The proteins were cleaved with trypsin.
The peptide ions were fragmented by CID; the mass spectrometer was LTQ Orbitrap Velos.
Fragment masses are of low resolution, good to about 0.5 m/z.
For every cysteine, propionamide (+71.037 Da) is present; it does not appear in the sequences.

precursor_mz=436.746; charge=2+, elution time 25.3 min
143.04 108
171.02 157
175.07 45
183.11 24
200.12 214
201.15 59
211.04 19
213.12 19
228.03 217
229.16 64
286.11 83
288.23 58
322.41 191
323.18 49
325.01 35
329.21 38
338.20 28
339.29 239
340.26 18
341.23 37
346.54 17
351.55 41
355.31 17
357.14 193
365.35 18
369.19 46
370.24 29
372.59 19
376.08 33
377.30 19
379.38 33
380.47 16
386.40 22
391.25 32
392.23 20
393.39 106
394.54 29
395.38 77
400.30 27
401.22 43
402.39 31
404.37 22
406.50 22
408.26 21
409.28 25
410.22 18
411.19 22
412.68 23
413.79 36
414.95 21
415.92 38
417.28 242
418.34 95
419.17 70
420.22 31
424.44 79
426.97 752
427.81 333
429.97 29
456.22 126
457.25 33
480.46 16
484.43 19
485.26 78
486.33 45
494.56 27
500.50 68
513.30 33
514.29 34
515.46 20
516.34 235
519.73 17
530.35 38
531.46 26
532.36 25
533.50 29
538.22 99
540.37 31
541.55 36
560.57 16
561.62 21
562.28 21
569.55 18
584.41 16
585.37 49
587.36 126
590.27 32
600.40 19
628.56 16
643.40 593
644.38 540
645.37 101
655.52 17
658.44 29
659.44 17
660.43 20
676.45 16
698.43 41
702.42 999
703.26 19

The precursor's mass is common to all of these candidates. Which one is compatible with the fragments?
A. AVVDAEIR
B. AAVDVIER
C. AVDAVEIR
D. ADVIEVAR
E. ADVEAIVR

C
How many b and y ions does each candidate match? 10 for A, 10 for B, 14 for C, 5 for D and 7 for E.

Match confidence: almost certain
Peak annotations:
y1: 175.07
y2: 288.23
y3: 417.28
y4: 516.34
y5: 587.36
y6: 702.42
b2: 171.02
b3: 286.11
b4: 357.14
b5: 456.22
b6: 585.37
b7: 698.43
a2: 143.04
y3 isotope: 418.34
b5 isotope: 457.25
y6 isotope: 703.26